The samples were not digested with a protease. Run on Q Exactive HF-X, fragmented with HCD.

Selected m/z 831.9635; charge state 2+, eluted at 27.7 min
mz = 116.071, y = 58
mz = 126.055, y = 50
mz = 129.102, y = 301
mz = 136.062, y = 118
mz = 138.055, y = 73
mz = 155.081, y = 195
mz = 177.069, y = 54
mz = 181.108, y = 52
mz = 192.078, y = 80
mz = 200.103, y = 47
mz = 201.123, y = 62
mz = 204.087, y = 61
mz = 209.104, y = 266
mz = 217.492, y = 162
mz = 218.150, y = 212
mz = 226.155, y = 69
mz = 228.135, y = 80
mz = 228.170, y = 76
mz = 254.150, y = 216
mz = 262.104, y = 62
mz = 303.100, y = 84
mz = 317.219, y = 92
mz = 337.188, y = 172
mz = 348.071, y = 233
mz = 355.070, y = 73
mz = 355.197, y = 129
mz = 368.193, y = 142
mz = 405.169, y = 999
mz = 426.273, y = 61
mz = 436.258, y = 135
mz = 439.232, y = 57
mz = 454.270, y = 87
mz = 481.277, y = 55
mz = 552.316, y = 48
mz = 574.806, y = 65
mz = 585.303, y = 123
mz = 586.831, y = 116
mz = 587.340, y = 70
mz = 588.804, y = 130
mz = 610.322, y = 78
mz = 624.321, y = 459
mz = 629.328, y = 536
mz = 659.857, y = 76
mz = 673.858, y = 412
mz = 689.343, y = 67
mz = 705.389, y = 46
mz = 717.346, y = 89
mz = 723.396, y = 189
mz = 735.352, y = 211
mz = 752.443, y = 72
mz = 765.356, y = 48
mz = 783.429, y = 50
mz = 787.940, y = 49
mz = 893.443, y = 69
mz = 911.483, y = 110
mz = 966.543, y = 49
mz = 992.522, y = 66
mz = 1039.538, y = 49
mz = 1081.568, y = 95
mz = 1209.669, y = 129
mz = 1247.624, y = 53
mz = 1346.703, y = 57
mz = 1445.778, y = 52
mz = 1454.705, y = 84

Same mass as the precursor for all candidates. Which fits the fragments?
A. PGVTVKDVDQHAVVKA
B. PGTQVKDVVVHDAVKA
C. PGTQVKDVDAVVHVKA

Option: A; peptide: PGVTVKDVDQHAVVKA.

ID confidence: 99%
Interpreted peaks: y2 (218.15), y3 (317.22), y7 (752.44), y9 (966.54), y10 (1081.57), y11 (1209.67), y13++ (705.39), y15++ (783.43), b2 (155.08), b3 (254.15), b4 (355.20), b5 (454.27), b9 (911.48), b10 (1039.54), b11++ (588.80), b12 (1247.62), b12++ (624.32), b13 (1346.70), b13++ (673.86), b14 (1445.78), b14++ (723.40), y2-NH3 (201.12), b4-H2O (337.19), b5-H2O (436.26), a3 (226.16), a5 (426.27)